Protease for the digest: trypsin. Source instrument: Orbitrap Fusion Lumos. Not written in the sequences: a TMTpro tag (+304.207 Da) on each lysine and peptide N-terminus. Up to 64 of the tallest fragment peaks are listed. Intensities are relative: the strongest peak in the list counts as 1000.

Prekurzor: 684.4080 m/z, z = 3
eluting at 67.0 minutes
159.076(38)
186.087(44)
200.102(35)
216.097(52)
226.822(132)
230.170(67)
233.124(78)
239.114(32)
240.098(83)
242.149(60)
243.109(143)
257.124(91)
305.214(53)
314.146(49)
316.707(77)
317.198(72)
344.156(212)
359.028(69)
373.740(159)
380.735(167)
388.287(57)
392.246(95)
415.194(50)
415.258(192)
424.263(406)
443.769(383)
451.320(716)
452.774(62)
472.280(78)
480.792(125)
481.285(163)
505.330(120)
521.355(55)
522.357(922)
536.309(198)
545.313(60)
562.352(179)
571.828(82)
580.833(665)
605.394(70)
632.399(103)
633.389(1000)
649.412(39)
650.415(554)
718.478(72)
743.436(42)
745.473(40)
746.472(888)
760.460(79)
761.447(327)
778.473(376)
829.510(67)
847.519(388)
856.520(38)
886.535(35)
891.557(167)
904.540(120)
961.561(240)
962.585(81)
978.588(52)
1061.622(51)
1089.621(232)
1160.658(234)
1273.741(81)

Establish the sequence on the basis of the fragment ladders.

The precursor's neutral mass is 2050.202 Da, given m/z 684.4080 and charge 3+.

y ladder from the C-terminus, baseline water + proton = 19.018:
y1 451.320: +432.302 = K(+304.21)
y2 522.357: +71.037 = A
y3 650.415: +128.058 = Q
y4 778.473: +128.058 = Q
y5 891.557: +113.084 = L/I
y6 962.585: +71.028 = A
From: last y ion; to: whole peptide (MH+); difference: 1088.62 = a gap, not read here

Beginning at a proton (1.007), read the b ions from the N-terminus:
b1 392.246: +391.239 = S with the terminal +304.21
b2 505.330: +113.084 = L/I
b3 562.352: +57.022 = G
b4 633.389: +71.037 = A
b5 746.472: +113.083 = L/I
b6 847.519: +101.047 = T
b7 904.540: +57.021 = G
b8 961.561: +57.021 = G
b9 1089.621: +128.060 = Q
b10 1160.658: +71.037 = A
b11 1273.741: +113.083 = L/I

The matched peptide is SLGALTGGQALQQAK, calculated mass 2050.203 Da. The steps do not tell L from I, so the letters chosen there are not shown by the ladders.

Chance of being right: 99%
Interpreted peaks: 451.320 is y1, 522.357 is y2, 650.415 is y3, 778.473 is y4, 891.557 is y5, 962.585 is y6, 392.246 is b1, 505.330 is b2, 562.352 is b3, 633.389 is b4, 746.472 is b5, 847.519 is b6, 904.540 is b7, 961.561 is b8, 1089.621 is b9, 1160.658 is b10, 1273.741 is b11, 317.198 is y3-NH3^2+, 760.460 is y4-H2O, 761.447 is y4-NH3, 829.510 is b6-H2O, 886.535 is b7-H2O, 605.394 is a4, 718.478 is a5, 1061.622 is a9, 159.076 is int. TG, 186.087 is int. GQ, 200.102 is int. QA, 216.097 is int. TGG, 242.149 is int. LQ, 243.109 is int. GGQ, 257.124 is int. QQ, 314.146 is int. GGQA, 344.156 is int. TGGQ, 305.214 is whole tag